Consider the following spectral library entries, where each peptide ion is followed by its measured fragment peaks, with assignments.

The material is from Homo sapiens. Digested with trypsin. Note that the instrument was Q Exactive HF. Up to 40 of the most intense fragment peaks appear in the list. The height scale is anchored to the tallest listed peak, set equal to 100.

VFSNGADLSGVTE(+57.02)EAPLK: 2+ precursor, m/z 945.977
130.086 12 y1-NH3
147.113 25 y1
201.123 8 LS internal
202.082 10 SN internal
204.134 7
219.149 44 a2
242.187 8 y2-H2O
247.144 31 b2
259.104 11 SNG internal
275.208 14
357.250 48 y3
358.134 9 NGAD internal
369.260 7
410.129 7
414.271 14
428.287 34 y4
445.166 12
488.211 11 b5-NH3
531.254 7
541.232 9
557.329 11 y5
559.250 8 b6-NH3
674.277 7 b7-NH3
743.394 14 y6
809.453 16
844.441 50 y7
908.523 9
943.510 11 y8
1000.530 65 y9
1087.562 100 y10
1100.503 7
1158.543 7
1200.647 34 y11
1281.095 8
1315.675 51 y12
1386.711 17 y13
1443.738 24 y14
1557.784 7 y15
1558.756 7
1644.803 15 y16
P(correct): 0.85

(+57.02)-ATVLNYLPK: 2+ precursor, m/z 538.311
84.045 7
84.081 8 Imm-K-NH3
86.097 57 Imm-L/I
101.071 100 a1
120.080 13
129.102 14 y1-H2O
136.076 12 Imm-Y
147.112 15 y1
155.118 8
157.097 36
183.113 9 TV-H2O internal
184.107 15
185.092 47
197.129 6
200.139 48 LN-CO internal
201.123 6 TV internal
202.118 15 a2
212.103 44 b2-H2O
226.155 12 y2-H2O
228.134 25 LN internal
230.113 22 b2
244.165 67 y2
263.139 26
266.149 8
311.171 21 b3-H2O
326.170 7
327.203 9 VLN internal
357.248 10 y3
391.197 25 LNY internal
425.201 9
475.220 7
490.265 14 VLNY internal
520.311 7 y4
601.296 7
621.322 26
634.356 15 y5
734.404 8
747.438 31 y6
846.504 27 y7
947.554 9 y8
P(correct): 0.85